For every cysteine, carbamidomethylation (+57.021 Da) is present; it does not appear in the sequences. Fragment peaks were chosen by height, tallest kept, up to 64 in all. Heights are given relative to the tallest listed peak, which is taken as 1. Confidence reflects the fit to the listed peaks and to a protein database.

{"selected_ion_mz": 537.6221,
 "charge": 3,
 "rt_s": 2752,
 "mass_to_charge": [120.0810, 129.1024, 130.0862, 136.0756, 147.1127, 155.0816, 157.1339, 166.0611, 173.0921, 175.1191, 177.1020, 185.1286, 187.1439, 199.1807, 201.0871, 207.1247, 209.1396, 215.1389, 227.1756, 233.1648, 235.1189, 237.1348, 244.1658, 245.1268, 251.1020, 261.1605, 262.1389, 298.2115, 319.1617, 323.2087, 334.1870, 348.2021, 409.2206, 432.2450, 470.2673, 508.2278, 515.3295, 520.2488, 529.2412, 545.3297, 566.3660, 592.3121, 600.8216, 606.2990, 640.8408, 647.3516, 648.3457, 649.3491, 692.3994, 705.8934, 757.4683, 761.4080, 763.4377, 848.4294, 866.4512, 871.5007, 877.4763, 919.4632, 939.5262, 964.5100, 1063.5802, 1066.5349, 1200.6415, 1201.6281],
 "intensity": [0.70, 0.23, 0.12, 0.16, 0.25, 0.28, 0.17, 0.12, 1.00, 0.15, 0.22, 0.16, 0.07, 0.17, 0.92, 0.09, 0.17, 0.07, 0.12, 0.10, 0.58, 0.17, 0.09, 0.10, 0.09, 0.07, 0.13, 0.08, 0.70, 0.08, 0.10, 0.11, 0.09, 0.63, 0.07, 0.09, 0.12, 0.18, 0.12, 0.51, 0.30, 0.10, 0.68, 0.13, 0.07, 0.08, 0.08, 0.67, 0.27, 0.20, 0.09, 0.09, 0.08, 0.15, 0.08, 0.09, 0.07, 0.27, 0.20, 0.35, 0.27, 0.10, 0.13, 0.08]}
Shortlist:
#1 AELPHVSNAFLIGDK	confident, 99%
Modified residues: none; Calculated monoisotopic mass: 1609.8464 Da; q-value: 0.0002; Taxon: Psylliodes chrysocephalus
What each peak is: y1+ = 147.11 | y2+ = 262.14 | y3+ = 319.16 | y4+ = 432.25 | y5+ = 545.33 | y6+ = 692.40 | y7+ = 763.44 | y8+ = 877.48 | y9+ = 964.51 | y10+ = 1063.58 | y11+ = 1200.64 | y11++ = 600.82 | y12++ = 649.35 | y13++ = 705.89 | b2+ = 201.09 | b6+ = 647.35 | b8+ = 848.43 | b9+ = 919.46 | b10+ = 1066.53 | y1-H2O+ = 129.10 | y1-NH3+ = 130.09 | y11-NH3++ = 592.31 | y12-NH3++ = 640.84 | y14-H2O++ = 761.41 | a2+ = 173.09 | int(LI-CO) = 199.18 | int(PH-CO) = 207.12 | int(HV-CO) = 209.14 | int(LI) = 227.18 | int(FL-CO) = 233.16 | int(PH) = 235.12 | int(HV) = 237.13 | int(FL) = 261.16 | int(PHV) = 334.19 | int(LPH) = 348.20 | int(PHVSNA) = 606.30 | imm F = 120.08

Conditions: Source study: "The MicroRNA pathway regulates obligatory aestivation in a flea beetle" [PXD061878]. Organism of origin: Psylliodes chrysocephalus. Recorded for this sample: material: whole body, adult females (pool of 4). Peptides were produced with trypsin as the protease. Note that the data were acquired on Q Exactive with HCD fragmentation.